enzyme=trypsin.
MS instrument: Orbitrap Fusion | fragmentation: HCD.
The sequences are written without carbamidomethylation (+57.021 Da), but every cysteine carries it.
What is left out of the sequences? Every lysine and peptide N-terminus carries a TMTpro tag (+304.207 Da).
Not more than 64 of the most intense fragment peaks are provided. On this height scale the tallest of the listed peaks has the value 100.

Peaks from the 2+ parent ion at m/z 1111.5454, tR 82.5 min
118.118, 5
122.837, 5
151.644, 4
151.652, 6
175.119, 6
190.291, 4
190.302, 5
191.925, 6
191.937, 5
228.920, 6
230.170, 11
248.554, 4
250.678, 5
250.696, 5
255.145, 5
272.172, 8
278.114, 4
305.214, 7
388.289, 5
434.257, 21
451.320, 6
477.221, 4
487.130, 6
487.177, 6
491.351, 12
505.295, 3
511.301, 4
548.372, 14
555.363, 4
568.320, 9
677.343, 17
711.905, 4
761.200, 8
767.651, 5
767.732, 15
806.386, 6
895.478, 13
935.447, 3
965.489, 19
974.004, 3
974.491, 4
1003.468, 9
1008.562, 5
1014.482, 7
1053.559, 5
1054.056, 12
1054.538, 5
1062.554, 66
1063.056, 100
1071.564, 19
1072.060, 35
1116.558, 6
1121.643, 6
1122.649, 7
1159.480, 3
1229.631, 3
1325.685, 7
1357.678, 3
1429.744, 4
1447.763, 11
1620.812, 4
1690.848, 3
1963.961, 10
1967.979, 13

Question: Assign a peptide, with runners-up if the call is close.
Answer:
1. EAGDEQS[Phospho]LLGAAQGPAAPR | 0.99

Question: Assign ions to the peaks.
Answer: 175.119 [y1+], 272.172 [y2+], 511.301 [y5+], 568.320 [y6+], 895.478 [y10+], 1008.562 [y11+], 1121.643 [y12+], 434.257 [b1+], 505.295 [b2+], 677.343 [b4+], 806.386 [b5+], 255.145 [y2-NH3+], 1447.763 [y15-H3PO4+], 1690.848 [y18-H3PO4+], 1003.468 [b7-H3PO4+], 1116.558 [b8-H3PO4+], 1229.631 [b9-H3PO4+], 1062.554 [precursor-H3PO4++], 305.214 [intact tag], 1063.056 [precursor-H3PO4++ M+1], 1122.649 [y12+ M+1]